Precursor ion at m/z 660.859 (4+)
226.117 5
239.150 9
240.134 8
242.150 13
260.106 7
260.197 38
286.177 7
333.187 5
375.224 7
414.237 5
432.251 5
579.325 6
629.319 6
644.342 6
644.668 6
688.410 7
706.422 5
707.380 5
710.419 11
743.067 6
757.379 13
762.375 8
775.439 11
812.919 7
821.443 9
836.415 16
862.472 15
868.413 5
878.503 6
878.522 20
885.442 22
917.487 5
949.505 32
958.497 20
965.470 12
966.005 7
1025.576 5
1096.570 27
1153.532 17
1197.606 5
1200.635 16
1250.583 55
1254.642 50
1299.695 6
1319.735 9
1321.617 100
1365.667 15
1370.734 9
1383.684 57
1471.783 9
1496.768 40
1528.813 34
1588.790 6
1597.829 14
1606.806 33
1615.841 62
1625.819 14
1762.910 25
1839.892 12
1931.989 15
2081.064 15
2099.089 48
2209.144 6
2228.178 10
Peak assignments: 260.197 (y2 +LK) | 375.224 (y3 +D) | 821.443 (y7) | 958.497 (y8 +H) | 1200.635 (y10 +NK) | 1299.695 (y11 +V) | 1370.734 (y12 +A) | 1471.783 (y13 +T) | 1528.813 (y14 +G) | 1615.841 (y15 +S) | 1762.910 (y16 +F) | 917.487 (y17^2+ +A) | 966.005 (y18^2+ +P) | 644.342 (y18^3+) | 2099.089 (y20 +PA) | 743.067 (y21^3+ +K) | 286.177 (b3 +TAI) | 414.237 (b4 +Q) | 710.419 (b7 +KPA) | 878.503 (b9 +PA) | 1025.576 (b10 +F) | 1597.829 (y15-H2O) | 2081.064 (y20-H2O) | 240.134 (int APA)
Sequence: TAIQKPAPAFSGTAVNKHGEFIDLK
Match probability: 99%
Next best: -
Formula: C120H190N32O35
Matched intensity: 35%
Cleavages seen: 16 of 24
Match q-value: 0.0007
Protein match: thioredoxin-dependent peroxiredoxin (NEMVEDRAFT_v1g198315, A7RK73)
Protein's organism: Nematostella vectensis
Observed mass: 2639.407 Da

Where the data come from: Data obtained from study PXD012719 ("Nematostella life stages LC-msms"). organism=Nematostella vectensis. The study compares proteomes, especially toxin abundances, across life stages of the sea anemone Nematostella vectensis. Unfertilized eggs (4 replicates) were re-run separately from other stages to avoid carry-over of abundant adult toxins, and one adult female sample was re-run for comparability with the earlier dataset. Enzymatic digestion was performed using trypsin. Instrument of acquisition: Q Exactive. Multiply charged fragments may be listed at their singly charged m/z, since the data were charge-deconvoluted.